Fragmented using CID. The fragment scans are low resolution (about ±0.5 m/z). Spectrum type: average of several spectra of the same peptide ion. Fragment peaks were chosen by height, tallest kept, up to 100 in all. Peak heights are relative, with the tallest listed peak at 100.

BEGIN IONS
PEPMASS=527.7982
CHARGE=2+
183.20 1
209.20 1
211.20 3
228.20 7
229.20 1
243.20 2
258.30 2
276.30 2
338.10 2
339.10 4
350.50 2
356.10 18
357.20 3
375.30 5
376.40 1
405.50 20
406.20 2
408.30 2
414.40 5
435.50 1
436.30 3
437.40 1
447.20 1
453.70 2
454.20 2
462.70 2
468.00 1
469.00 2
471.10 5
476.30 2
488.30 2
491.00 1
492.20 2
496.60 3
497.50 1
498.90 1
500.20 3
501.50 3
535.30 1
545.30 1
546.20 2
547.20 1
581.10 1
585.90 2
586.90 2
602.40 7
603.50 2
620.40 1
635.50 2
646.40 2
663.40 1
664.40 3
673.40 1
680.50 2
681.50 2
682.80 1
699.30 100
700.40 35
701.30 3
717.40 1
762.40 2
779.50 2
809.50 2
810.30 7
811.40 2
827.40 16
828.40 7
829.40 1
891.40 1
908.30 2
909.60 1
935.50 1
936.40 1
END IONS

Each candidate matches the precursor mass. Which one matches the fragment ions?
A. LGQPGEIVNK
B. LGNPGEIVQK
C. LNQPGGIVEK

Option C, LNQPGGIVEK.

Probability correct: 99%
Peak identities: 699.30: y7, 700.40: y7 iso1, 405.50: y8-H2O++, 356.10: b3, 827.40: y8, 602.40: y6, 228.20: b2, 828.40: y8 iso1, 375.30: y3, 414.40: y8++, 339.10: b3-NH3, 211.20: b2-NH3, 436.30: b4-NH3, 603.50: y6 iso1, 680.50: b7, 276.30: y2, 779.50: b8, 376.40: y3 iso1